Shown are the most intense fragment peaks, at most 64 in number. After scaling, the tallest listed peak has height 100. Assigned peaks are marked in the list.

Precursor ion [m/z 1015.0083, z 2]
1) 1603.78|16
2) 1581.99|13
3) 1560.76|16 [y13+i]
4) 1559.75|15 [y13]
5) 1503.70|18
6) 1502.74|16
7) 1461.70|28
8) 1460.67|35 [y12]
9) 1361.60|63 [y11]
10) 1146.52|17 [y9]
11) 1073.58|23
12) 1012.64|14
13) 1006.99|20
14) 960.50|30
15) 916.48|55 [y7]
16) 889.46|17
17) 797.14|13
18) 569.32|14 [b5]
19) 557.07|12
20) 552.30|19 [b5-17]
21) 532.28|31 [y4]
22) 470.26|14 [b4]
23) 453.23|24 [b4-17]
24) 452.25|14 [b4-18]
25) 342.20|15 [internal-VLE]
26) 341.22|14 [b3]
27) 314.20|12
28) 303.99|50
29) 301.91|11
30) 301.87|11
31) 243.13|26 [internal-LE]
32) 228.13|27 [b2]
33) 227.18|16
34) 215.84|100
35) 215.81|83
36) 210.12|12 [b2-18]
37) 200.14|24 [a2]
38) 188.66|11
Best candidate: QVLEVVSQDDPTWWQAK (prob. 0.99)
Modified residues: none
Formula: C92H137N23O29
Calculated monoisotopic mass: 2027.9953 Da
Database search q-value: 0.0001
Precursor neutral mass: 2028.002 Da
Residues whose order the peaks leave open: Q1-V2, S7-Q8, P11-W13, W14-K17

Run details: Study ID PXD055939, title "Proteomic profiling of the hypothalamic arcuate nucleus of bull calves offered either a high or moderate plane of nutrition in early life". Taxonomy: Bos taurus. Sample details: material: hypothalamic arcuate nucleus. Cleavage enzyme: trypsin. The fragmentation method was HCD, and the measurements were made on Q Exactive HF.